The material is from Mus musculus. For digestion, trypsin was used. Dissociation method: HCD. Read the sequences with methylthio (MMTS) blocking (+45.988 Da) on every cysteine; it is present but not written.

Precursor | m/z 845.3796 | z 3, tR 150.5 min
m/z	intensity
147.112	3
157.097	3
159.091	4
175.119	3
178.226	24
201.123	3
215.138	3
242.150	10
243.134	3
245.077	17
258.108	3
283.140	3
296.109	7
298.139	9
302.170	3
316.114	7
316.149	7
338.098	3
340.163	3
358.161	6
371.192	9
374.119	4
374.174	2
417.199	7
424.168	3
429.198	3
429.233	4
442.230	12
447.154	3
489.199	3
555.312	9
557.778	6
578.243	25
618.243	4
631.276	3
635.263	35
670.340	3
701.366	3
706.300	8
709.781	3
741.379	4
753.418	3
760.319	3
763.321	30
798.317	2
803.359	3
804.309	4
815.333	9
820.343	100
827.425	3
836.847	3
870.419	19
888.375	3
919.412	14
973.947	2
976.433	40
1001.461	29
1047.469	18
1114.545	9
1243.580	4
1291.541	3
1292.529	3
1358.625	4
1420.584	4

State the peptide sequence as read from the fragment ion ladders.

Precursor record: m/z 845.3796 | charge 3+ | neutral mass 2533.117 Da.

The y ions, taken from the C-terminus, build up from water plus a proton (19.018):
y1 147.112: +128.094 = K
y2 296.109: +148.997 = C(+45.99)
y? 424.168: +128.059 = possibly Q, or A + G (order not shown)
y? 578.243: +154.075 = possibly G + P (order not shown)
y? 635.263: +57.020 = G
y? 706.300: +71.037 = A
y? 763.321: +57.021 = G
y? 820.343: +57.022 = G
y? 919.412: +99.069 = V
y? 976.433: +57.021 = G
y? 1047.469: +71.036 = A
y? 1291.541: +244.072 = possibly D + E, or M(+15.99) + P (order not shown)
y? 1420.584: +129.043 = E
Last y ion to MH+: 1113.54 = a stretch that the mass alone does not identify

b series, read from the N-terminus, beginning at a proton (1.007):
b2 242.150: +241.143 = possibly L/I + Q (order not shown)
b3 371.192: +129.042 = E
b4 442.230: +71.038 = A
b5 555.312: +113.082 = L/I
b6 670.340: +115.028 = D
b7 741.379: +71.039 = A
b8 870.419: +129.040 = E
b9 1001.461: +131.042 = M
b10 1114.545: +113.084 = L/I
b11 1243.580: +129.035 = E
b12 1358.625: +115.045 = D

Given the precursor mass, the b ion at 1358.625 and the y ion at 1047.469 break bonds that are 129.04 apart: E

Together the steps give [241.143 Da]EALDAEMLEDEAGVGGAG[154.075 Da][128.059 Da]CK, with each open stretch written as its mass. Read L as L or I.

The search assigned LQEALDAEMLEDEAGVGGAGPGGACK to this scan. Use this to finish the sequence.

The gap of 241.143 is LQ, calculated 241.143.
The gap of 154.075 is PG, calculated 154.074.
The gap of 128.059 is GA, calculated 128.059.
Peptide mass: 2533.113 Da (calculated).

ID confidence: high, 99%
Fragment matches: 147.112: y1, 157.097: int. GV, 215.138: int. LE-CO, 242.150: b2, 243.134: int. LE, 245.077: int. ED, 258.108: int. QE, 283.140: int. GAGP, 296.109: y2, 316.114: int. DAE, 358.161: int. LED, 371.192: b3, 374.119: int. EDE, 374.174: int. EML, 424.168: y4, 429.198: int. EALD, 442.230: b4, 447.154: int. DAEM, 489.199: int. MLED, 555.312: b5, 578.243: y6, 618.243: y7-NH3, 635.263: y7, 670.340: b6, 706.300: y8, 741.379: b7, 763.321: y9, 820.343: y10, 870.419: b8, 888.375: y19-H2O²⁺, 919.412: y11, 976.433: y12, 1001.461: b9, 1047.469: y13, 1114.545: b10, 1243.580: b11, 1291.541: y15, 1358.625: b12, 1420.584: y16